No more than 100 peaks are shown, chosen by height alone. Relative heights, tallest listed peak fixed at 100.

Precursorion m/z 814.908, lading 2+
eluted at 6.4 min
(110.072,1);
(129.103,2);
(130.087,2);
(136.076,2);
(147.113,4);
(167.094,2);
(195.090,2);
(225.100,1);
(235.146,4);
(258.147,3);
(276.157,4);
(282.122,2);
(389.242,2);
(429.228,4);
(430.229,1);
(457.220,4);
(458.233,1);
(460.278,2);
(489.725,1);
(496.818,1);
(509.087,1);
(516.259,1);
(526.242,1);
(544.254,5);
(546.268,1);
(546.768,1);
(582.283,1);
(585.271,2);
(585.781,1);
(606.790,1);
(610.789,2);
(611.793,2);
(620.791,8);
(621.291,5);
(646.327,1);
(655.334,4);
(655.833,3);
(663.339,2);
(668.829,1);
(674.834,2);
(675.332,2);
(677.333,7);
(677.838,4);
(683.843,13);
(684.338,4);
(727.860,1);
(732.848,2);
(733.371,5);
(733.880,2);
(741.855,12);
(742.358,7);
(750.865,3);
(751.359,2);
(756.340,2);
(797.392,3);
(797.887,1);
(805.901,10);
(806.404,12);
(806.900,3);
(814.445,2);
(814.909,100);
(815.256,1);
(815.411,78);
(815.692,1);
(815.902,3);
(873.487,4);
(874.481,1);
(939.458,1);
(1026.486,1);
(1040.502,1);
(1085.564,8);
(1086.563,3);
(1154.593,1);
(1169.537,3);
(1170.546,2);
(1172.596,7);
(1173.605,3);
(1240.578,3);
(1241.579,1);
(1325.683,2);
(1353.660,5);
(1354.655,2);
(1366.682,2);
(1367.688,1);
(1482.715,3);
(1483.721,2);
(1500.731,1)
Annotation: imm(H) = 110.072, y1-H2O = 129.103, y1-NH3 = 130.087, imm(Y) = 136.076, y1 = 147.113, internal-GH-CO = 167.094, internal-GH = 195.090, internal-HS = 225.100, a2 = 235.146, y2-H2O = 258.147, y2 = 276.157, internal-GHS = 282.122, y3 = 389.242, a4 = 429.228, a4+i = 430.229, b4 = 457.220, y4 = 460.278, a5 = 516.259, b5-H2O = 526.242, b5 = 544.254, b10(2+) = 585.271, b11-H2O(2+) = 611.793, b11(2+) = 620.791, b11(2+)+i = 621.291, y11-H2O(2+) = 646.327, y11(2+) = 655.334, y11(2+)+i = 655.833, b12-NH3(2+) = 668.829, y12-H2O(2+) = 674.834, y12-H2O(2+)+i = 675.332, b12(2+) = 677.333, b12(2+)+i = 677.838, y12(2+) = 683.843, b13-H2O(2+) = 732.848, y13(2+) = 733.371, y13(2+)+i = 733.880, b13(2+) = 741.855, b13(2+)+i = 742.358, b7 = 756.340, precursor-H2O(2+) = 805.901, precursor-NH3(2+) = 806.404, precursor-NH3(2+)+i = 806.900, precursor(2+) = 814.909, precursor(2+)+i = 815.411, y7 = 873.487, b9 = 1040.502, y9 = 1085.564, y9+i = 1086.563, y10-H2O = 1154.593, b10 = 1169.537, b10+i = 1170.546, y10 = 1172.596, y10+i = 1173.605, b11 = 1240.578, b11+i = 1241.579, b12 = 1353.660, b12+i = 1354.655, y12 = 1366.682, y12+i = 1367.688, b13 = 1482.715, b13+i = 1483.721
Putative IDs:
#1 YVGHSPDRQEALEK [99%]
Modified residues: none | Intensity explained: 90% | Backbone bonds with an ion: 11 of 13 | From protein: 4-hydroxybenzoyl-CoA reductase subunit alpha (DEACI_1597, A0A8S0WN18) | Location: 20-33 | Neutral mass: 1627.801 Da | Order not shown by the fragments: P6-D7, R8-Q9

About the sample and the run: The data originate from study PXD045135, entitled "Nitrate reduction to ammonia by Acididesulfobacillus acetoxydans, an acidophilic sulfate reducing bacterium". The sample analysed here came from Acididesulfobacillus acetoxydans. Sample details: strain: DSM 29876; material: cells; medium: anoxic basal medium with glycerol and yeast extract; time: mid-exponential phase; treatment: nitrate as electron acceptor (20 mM nitrate). Enzymatic digestion was performed using trypsin. The fragmentation method was HCD, and the measurements were made on Orbitrap Exploris 480.